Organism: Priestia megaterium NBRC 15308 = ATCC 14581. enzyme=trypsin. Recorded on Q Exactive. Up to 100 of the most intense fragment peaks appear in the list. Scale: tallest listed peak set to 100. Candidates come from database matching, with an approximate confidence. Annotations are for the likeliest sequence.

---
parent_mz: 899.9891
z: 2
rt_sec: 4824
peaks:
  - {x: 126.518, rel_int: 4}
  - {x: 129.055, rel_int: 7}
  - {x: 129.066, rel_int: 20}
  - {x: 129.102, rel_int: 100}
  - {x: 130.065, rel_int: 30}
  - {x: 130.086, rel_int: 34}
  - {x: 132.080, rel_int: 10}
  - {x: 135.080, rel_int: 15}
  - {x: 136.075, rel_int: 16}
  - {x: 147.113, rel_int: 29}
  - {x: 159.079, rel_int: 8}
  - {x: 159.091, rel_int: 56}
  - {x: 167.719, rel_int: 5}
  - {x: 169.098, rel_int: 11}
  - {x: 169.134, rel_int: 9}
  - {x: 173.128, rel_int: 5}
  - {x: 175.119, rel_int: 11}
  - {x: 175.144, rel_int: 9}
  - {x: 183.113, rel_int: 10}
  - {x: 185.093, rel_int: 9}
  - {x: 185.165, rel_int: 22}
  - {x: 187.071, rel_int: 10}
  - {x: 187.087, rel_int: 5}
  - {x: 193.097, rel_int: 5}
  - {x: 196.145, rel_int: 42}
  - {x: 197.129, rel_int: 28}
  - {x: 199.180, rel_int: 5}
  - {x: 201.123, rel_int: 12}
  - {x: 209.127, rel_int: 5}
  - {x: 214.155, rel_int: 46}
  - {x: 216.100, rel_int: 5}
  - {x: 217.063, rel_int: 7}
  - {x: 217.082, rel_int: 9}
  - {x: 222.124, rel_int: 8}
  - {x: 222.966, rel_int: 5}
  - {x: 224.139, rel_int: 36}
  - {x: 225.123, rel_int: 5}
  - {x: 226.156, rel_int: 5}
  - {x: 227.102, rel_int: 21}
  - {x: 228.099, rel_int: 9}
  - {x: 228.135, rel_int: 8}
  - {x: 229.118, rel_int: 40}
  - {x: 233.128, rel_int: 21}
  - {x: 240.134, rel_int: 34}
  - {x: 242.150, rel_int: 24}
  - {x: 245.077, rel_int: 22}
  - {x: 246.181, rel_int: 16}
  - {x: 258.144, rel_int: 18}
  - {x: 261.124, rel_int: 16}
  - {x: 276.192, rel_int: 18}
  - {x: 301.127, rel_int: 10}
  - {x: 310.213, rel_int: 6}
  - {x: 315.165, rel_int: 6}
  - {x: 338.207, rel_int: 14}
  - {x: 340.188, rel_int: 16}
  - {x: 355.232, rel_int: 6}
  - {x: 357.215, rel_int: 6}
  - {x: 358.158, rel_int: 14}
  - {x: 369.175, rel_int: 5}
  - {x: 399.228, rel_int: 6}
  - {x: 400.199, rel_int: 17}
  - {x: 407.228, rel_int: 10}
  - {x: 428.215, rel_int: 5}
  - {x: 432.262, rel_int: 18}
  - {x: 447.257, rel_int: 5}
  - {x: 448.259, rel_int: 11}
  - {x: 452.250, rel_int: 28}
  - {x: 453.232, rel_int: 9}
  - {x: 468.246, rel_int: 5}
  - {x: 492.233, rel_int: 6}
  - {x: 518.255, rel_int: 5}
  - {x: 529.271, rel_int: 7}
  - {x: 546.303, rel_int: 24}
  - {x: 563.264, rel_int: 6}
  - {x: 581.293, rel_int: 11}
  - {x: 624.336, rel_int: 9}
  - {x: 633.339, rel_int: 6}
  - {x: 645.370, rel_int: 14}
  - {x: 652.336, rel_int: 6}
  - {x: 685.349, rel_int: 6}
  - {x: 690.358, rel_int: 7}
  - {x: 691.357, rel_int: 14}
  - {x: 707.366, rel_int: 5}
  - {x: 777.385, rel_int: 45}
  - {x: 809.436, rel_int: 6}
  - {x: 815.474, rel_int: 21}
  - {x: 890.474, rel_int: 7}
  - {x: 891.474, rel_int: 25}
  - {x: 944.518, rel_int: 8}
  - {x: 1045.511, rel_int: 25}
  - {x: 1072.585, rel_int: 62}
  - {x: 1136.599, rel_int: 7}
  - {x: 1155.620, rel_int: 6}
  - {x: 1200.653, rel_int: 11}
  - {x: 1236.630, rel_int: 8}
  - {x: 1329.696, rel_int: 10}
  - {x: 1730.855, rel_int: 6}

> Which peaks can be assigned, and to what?
y1 147.113
y2 246.181
y3 432.262
y4 546.303
y5 645.370
y7 815.474
y8 944.518
y10 1072.585
y12 1329.696
b2 242.150
b3 355.232
y1-H2O 129.102
y1-NH3 130.086
y4-NH3 529.271
b2-H2O 224.139
b2-NH3 225.123
b3-NH3 338.207
b4-H2O 452.250
b4-NH3 453.232
b5-H2O 581.293
b11-H2O 1136.599
b12-NH3 1236.630
a2 214.155
parent-NH3^2 891.474
internal EKG 315.165
internal LDE 358.158
internal VNW 400.199
Imm-W 159.091

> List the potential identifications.
1. QILDEKGAEGLVNWVK, 99%

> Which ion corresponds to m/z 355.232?
Peak at m/z 355.232, assigned b3: the first 3 residues (QIL), charge 1+.